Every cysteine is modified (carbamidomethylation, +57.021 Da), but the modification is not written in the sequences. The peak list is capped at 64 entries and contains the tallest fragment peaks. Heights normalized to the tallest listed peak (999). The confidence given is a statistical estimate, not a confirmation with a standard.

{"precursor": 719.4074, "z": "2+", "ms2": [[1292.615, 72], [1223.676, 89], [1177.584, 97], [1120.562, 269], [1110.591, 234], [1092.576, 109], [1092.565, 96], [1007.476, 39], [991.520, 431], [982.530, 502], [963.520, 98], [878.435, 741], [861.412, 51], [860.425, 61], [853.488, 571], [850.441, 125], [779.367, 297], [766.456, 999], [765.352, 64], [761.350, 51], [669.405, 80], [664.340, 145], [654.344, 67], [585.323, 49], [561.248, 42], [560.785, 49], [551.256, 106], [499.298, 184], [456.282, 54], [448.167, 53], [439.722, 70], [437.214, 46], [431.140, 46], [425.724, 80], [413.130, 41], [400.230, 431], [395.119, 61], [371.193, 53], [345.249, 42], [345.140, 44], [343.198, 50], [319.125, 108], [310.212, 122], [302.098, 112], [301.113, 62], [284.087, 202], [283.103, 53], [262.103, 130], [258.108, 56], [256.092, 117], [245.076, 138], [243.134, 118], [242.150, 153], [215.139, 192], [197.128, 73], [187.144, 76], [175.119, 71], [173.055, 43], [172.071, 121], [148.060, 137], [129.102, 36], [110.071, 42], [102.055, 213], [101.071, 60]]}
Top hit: LTLQESPGIVPAGR
Assignment confidence: confident, 99%
PTMs: none
Calculated mass: 1436.7987 Da
Error: +1.1 ppm
Bond coverage: 9 of 13
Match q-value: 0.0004
Observed mass: 1436.800 Da
Peak labels: 766.456: y8, 853.488: y9, 982.530: y10, 400.230: y4, 1110.591: y11, 102.055: immonium E, 215.139: b2, 499.298: y5, 242.150: internal LQ, 310.212: b3-H2O, 1092.576: y11-H2O, 1223.676: y12, 669.405: y7, 187.144: a2, 197.128: b2-H2O, 175.119: y1, 654.344: b6-H2O, 101.071: immonium Q, 258.108: internal QE, 456.282: b4, 371.193: internal LQE, 343.198: internal TLQ, 585.323: b5, 345.140: internal QES

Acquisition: Sample origin: Nicotiana benthamiana. Sample details: material: leaf nuclear fractions and isolated Cajal bodies; extract: fluorescence-activated sorted nuclei and particles, crosslink reversed; method: label-free, Orbitrap Exploris 480, top20 HCD; pooled peak list. Digest: trypsin. Peaks come from MaxQuant's processed lists, in which most multiply charged fragments are given as 1+.